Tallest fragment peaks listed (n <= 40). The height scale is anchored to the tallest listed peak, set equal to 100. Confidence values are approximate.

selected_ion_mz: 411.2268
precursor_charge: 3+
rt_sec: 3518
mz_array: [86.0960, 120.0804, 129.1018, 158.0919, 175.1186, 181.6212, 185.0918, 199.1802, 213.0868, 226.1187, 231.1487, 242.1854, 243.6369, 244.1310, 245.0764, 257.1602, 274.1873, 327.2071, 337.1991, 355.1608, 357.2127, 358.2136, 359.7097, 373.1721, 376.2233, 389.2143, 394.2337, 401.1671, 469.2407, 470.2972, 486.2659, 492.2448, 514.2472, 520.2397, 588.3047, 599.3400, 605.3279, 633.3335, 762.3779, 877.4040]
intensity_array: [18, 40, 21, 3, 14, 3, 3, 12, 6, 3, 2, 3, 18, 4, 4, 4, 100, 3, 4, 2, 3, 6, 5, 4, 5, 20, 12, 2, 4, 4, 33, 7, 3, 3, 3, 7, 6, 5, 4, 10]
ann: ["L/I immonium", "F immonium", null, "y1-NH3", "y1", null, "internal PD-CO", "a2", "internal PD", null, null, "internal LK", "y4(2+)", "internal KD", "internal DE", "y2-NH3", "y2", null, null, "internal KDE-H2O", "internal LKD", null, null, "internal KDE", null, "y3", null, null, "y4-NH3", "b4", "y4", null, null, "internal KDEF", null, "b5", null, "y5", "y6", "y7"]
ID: LLKDEFPDVR (prob. 0.99)
PTMs: none; Chemical formula: C56H90N14O17; Precursor error: -1.8 ppm; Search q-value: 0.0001; Neutral mass: 1230.659 Da; Peptide ends: one end was not made by the enzyme; Stretches of unproven order: L1-K3

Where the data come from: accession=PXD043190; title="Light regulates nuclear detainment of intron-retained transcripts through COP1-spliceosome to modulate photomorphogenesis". The material is from Arabidopsis thaliana. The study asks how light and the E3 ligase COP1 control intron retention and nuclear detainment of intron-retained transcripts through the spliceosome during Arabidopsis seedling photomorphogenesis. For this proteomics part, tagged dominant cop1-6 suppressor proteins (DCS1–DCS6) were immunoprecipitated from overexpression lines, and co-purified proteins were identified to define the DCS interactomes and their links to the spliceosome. The sample: genotype: DCS1 overexpression (YFP tag); treatment: immunoprecipitation bait DCS1 (YFP tag). Cleavage enzyme: trypsin. Instrument: Orbitrap Fusion (fragmentation by HCD).